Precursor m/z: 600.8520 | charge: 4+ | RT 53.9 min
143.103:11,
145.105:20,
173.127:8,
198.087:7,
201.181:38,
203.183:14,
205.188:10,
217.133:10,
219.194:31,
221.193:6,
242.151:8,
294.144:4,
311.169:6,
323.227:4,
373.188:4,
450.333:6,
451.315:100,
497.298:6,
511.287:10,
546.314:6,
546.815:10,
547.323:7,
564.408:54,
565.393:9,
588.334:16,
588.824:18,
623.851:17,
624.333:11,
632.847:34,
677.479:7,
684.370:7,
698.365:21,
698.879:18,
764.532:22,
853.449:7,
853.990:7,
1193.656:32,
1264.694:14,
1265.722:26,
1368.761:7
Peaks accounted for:
  242.15 LQ internal
  373.19 MLQ internal
  451.32 y1+
  511.29 b6++
  546.82 b7++
  564.41 y2+
  588.33 b8-H2O++
  588.82 b8-NH3++
  623.85 b9-H2O++
  624.33 b9-NH3++
  632.85 b9++
  677.48 y3+
  698.37 b10++
  764.53 y4+
  853.45 b13-H2O++
  1193.66 b8+
  1264.69 b9+
Best match: (+304.21)-QARPTYATAMLQSLLK(+304.21) [99%]
Elemental formula: C93[13C]14H182N28[15N]2O29S
Calculated monoisotopic mass: 2399.3820 Da
Precursor error: -1.3 ppm
Cleavages seen: 9 of 15
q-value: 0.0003
Protein: Unconventional myosin-VI (MYO6, Q9UM54)
Position in protein: 1279-1294
Organism: Homo sapiens
Neutral mass: 2399.379 Da
Stretches of unproven order: Q1-Y6, L11-Q12

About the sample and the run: Taxonomy: Homo sapiens. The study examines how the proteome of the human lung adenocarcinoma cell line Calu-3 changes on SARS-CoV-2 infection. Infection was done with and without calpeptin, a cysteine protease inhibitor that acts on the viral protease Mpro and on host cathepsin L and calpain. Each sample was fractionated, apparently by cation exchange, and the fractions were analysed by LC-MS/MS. Experimental condition: strain: Calu-3; material: cells. The protease here was trypsin. The experiment used TripleTOF 5600 as its mass spectrometer.